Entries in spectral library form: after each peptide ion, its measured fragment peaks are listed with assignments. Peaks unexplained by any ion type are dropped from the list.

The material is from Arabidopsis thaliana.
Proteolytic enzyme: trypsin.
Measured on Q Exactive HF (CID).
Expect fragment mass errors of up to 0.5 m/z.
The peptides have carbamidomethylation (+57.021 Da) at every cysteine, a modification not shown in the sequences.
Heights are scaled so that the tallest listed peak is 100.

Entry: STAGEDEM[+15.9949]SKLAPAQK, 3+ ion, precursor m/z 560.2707
- 551.01 (51) [y10-H2O²⁺]
- 583.28 (2) [b11²⁺]
- 682.00 (4) [y12²⁺]
- 710.63 (43) [y13²⁺]
- 746.10 (100) [y14²⁺]
Probability correct: 0.99

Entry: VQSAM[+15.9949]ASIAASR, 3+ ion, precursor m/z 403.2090
- 202.65 (3) [y4²⁺]
- 228.18 (3) [b2]
- 262.23 (3) [y2]
- 333.32 (15) [y3]
- 346.04 (15) [b7²⁺]
- 369.30 (7) [b4-NH3]
- 370.30 (1) [b4-NH3+i]
- 386.25 (11) [b4]
- 393.63 (100) [b8-H2O²⁺]
- 429.30 (2) [b9-H2O²⁺]
- 438.21 (32) [b9²⁺]
- 473.81 (5) [b10²⁺]
- 481.80 (17) [y10-H2O²⁺]
- 517.34 (10) [y5]
- 518.44 (1) [y5+i]
- 673.46 (9) [b7-H2O]
- 674.51 (1) [b7-H2O+i]
- 691.40 (5) [b7]
- 804.46 (3) [b8]
Probability correct: 0.99

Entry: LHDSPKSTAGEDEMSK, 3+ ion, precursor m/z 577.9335
- 234.07 (7) [y2]
- 251.08 (10) [b2]
- 453.29 (14) [b4]
- 469.71 (32) [b9²⁺]
- 497.83 (16) [b10²⁺]
- 683.90 (18) [y13²⁺]
- 684.57 (18) [b13²⁺]
- 738.37 (24) [y6]
- 741.66 (100) [y14²⁺]
- 793.40 (19) [b15²⁺]
- 1054.53 (19) [y10]
Probability correct: 0.98

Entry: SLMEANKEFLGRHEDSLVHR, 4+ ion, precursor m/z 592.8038
- 411.45 (5) [y3]
- 434.52 (18) [y11-H2O³⁺]
- 524.55 (4) [y4]
- 525.59 (2) [y4+i]
- 611.58 (4) [y5]
- 636.96 (14) [y16³⁺]
- 660.03 (11) [y11²⁺]
- 680.00 (22) [b12-H2O²⁺ or y17³⁺]
- 717.74 (14) [y18-H2O³⁺]
- 723.73 (100) [y18³⁺]
- 726.61 (4) [y6]
- 774.56 (8) [b7]
- 855.69 (4) [y7]
- 879.73 (4) [b15²⁺]
- 903.71 (2) [b8]
Probability correct: 0.99